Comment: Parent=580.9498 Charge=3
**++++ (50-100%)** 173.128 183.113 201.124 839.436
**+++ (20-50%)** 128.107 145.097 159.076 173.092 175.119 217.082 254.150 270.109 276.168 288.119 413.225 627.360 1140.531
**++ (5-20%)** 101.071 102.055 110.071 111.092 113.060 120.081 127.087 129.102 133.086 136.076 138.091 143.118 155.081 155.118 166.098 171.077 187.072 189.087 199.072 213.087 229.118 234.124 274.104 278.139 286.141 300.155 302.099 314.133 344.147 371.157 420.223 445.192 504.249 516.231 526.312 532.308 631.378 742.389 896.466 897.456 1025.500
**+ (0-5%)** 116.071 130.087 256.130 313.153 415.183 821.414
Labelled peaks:
m/z 175.119: y1 +R
m/z 276.168: y2 +T
m/z 413.225: y3 +H
m/z 526.312: y4 +L
m/z 627.360: y5 +T
m/z 742.389: y6 +D
m/z 839.436: y7 +P
m/z 420.223: y7++
m/z 1025.500: y8 +E(+57.02)
m/z 1140.531: y9 +D
m/z 201.124: b2 +VT
m/z 504.249: y8-H2O++
m/z 183.113: b2-H2O
m/z 254.150: b3-H2O
m/z 173.128: a2
m/z 145.097: TA-CO internal
m/z 155.081: TA-H2O internal
m/z 173.092: TA internal
m/z 189.087: TD-CO internal
m/z 199.072: TD-H2O internal
m/z 213.087: PD internal
m/z 217.082: TD internal
m/z 229.118: DL internal
m/z 270.109: ATD-H2O internal
m/z 274.104: DE(+57.02)-CO internal
m/z 288.119: ATD internal
m/z 302.099: DE(+57.02) internal
m/z 314.133: PDT internal
m/z 344.147: DLD internal
m/z 415.183: LDE(+57.02) internal
m/z 445.192: TDLD internal
m/z 110.071: H immonium
What it could be:
#1 VTATDLDE(+57.02)PDTLHTR (very likely, 85%)
Mass error: -2.9 ppm; Share of listed intensity explained: 69%; Cleavages seen: 10 of 14; From protein: Desmocollin-1 (DSC1, Q08554); Location: 264-278; Species: Homo sapiens; Order not shown by the fragments: V1-T2, A3-L6

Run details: The sample analysed here came from Homo sapiens. Conditions of this sample: material: skin stratum corneum (tape strip); clinical group: normal skin. Protein digestion was performed with trypsin. Peptides were fragmented with HCD and the spectra were recorded on Q Exactive.